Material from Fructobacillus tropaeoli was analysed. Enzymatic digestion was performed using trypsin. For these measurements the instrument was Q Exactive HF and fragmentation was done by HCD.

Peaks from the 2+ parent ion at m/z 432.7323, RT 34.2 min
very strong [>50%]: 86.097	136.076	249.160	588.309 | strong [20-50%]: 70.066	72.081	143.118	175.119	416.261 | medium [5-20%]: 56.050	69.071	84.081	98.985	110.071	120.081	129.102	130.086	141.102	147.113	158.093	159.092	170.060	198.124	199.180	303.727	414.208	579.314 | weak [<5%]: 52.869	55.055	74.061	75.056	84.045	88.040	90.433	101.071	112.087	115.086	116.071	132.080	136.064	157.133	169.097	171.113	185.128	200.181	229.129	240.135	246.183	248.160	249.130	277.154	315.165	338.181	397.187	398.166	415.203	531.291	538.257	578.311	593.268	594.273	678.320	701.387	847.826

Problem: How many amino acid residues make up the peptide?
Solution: Length: 8 residues.

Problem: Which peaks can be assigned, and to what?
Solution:
* 175.119 = y1
* 416.261 = y4
* 531.291 = y5
* 588.309 = y6
* 701.387 = y7
* 277.154 = b2
* 158.093 = y1-NH3
* 229.129 = y2-NH3
* 249.160 = a2
* 143.118 = internal IG-CO
* 157.133 = internal IA-CO
* 171.113 = internal IG
* 185.128 = internal IA
* 86.097 = imm. L/I
* 88.040 = imm. D
* 112.087 = imm. R-NH3
* 136.076 = imm. Y

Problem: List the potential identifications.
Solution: YIGDGIAR (confidence 99%)